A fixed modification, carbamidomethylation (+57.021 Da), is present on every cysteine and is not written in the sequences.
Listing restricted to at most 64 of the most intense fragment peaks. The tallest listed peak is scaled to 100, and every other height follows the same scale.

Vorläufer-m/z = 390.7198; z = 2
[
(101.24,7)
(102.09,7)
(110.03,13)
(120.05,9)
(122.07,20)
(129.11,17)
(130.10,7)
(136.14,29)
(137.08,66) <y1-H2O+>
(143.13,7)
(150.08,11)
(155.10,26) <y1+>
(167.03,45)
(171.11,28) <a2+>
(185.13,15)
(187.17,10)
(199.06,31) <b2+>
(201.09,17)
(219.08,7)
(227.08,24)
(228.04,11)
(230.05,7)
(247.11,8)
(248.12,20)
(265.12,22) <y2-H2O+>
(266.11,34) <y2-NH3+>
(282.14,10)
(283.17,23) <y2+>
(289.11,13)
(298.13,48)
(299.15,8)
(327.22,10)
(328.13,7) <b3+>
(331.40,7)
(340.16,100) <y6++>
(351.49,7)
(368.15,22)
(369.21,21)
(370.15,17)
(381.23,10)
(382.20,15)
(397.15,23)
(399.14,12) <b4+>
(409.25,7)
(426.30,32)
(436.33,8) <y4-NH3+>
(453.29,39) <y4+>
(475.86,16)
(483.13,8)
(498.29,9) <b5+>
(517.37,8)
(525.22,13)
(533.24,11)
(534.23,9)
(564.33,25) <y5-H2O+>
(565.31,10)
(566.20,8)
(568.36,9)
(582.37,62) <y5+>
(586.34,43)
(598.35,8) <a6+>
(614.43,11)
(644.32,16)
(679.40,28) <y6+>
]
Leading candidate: TPEAVQK[+8.0142]
ID confidence: 99%
Modified residues: a heavy SILAC label on K7 | Chemical formula: C27[13C]6H57N7[15N]2O12 | Calculated monoisotopic mass: 779.4269 Da | Backbone bonds with an ion: 6 of 6 | Protein: Fatty acid synthase (FASN, P49327) | Residues: 430-436 | Organism: Homo sapiens

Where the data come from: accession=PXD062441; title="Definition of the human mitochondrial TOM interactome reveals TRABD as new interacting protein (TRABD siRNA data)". Organism: Homo sapiens. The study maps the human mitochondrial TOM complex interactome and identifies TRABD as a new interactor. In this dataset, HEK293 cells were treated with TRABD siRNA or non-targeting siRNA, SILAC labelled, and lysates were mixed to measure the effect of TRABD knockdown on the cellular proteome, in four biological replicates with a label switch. Experimental condition: strain: HEK293 Flp-In T-REx; material: whole cell lysate; medium: SILAC DMEM high glucose with 10% dialyzed FBS; time: 72 h after siRNA transfection; silac mix: TRABD siRNA versus non-targeting siRNA. Digestion of the proteins employed trypsin. The peptide ions were fragmented by HCD; the mass spectrometer was Orbitrap Ascend. The fragment scans are low resolution (about ±0.5 m/z).